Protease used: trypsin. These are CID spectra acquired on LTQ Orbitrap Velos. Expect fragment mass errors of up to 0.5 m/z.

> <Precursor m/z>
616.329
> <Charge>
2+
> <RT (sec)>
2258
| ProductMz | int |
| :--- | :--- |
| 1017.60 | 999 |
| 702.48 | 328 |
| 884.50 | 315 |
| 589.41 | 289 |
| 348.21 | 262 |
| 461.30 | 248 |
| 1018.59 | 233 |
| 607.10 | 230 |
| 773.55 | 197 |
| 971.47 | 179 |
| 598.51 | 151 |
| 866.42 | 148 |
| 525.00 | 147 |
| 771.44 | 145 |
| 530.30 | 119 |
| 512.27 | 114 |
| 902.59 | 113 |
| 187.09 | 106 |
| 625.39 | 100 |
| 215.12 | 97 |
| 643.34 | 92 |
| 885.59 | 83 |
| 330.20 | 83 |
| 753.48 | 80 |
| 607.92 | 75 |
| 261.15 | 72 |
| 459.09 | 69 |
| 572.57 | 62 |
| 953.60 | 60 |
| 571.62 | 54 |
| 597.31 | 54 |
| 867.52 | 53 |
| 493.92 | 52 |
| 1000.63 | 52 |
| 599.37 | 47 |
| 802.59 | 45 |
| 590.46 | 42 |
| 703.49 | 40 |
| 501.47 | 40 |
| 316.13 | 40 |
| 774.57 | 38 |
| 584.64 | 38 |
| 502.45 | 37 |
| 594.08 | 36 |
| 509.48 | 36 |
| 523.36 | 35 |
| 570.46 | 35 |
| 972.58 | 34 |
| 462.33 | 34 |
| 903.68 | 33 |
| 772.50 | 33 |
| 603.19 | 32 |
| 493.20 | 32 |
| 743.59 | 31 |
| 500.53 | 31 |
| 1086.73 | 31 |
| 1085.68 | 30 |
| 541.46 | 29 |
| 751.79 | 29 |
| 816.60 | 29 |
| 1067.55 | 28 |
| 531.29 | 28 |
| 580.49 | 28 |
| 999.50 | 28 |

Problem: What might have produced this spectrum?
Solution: TIDEALQISNK
Estimated probability: 0.99

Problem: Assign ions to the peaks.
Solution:
187.09,a2
215.12,b2
261.15,y2
330.20,b3
348.21,y3
461.30,y4
462.33,y4+i
509.48,y9^2
512.27,b5-18
530.30,b5
531.29,b5+i
589.41,y5
590.46,y5+i
625.39,b6-18
643.34,b6
702.48,y6
703.49,y6+i
753.48,b7-18
771.44,b7
772.50,b7+i
773.55,y7
774.57,y7+i
866.42,b8-18
884.50,b8
885.59,b8+i
902.59,y8
903.68,y8+i
953.60,b9-18
971.47,b9
972.58,b9+i
999.50,y9-18
1000.63,y9-17
1017.60,y9
1018.59,y9+i
1067.55,b10-18
1085.68,b10